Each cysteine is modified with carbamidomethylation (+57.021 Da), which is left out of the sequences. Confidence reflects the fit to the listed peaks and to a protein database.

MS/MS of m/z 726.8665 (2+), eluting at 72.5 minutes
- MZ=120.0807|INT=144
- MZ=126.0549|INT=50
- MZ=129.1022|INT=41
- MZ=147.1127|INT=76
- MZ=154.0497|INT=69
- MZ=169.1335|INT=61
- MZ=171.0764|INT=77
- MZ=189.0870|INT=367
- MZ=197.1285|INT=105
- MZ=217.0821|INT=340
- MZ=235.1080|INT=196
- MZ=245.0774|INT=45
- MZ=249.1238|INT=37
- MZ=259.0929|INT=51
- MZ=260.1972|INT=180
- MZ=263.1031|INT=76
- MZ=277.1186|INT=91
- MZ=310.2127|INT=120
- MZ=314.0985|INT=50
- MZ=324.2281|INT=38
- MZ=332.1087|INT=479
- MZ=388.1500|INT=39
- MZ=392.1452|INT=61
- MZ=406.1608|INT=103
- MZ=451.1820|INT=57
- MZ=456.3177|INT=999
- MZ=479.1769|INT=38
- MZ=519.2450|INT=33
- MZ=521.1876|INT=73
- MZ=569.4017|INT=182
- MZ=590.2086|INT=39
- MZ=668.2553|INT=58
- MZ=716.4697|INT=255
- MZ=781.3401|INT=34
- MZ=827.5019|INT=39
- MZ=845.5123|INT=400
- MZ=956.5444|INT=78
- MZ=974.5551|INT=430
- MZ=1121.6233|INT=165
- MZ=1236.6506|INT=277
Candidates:
* SEDFEEFLPVLK (confident, 99%)
Modifications: none
Molecular formula: C68H101N13O22
Backbone bonds with an ion: 9 of 11
Neutral mass: 1451.718 Da
Stretches of unproven order: S1-E2, P9-V10
Peak assignments: 120.08 = immonium F, 129.10 = y1-H2O, 147.11 = y1, 169.13 = internal-PV-CO, 189.09 = a2, 197.13 = internal-PV, 217.08 = b2, 235.11 = internal-DF-CO, 245.08 = internal-ED, 249.12 = internal-FE-CO, 259.09 = internal-EE, 260.20 = y2, 263.10 = internal-DF, 277.12 = internal-FE, 310.21 = internal-LPV, 314.10 = b3-H2O, 332.11 = b3, 388.15 = internal-FEE-H2O, 392.15 = internal-EDF, 406.16 = internal-FEE, 451.18 = a4, 456.32 = y4, 479.18 = b4, 519.25 = internal-EEFL, 521.19 = internal-EDFE, 569.40 = y5, 590.21 = b5-H2O, 716.47 = y6, 827.50 = y7-H2O, 845.51 = y7, 956.54 = y8-H2O, 974.56 = y8, 1121.62 = y9, 1236.65 = y10

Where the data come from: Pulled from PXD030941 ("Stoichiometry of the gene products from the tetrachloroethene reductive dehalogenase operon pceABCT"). Peptides were generated by digestion with trypsin. Which instrument? Orbitrap Exploris 480.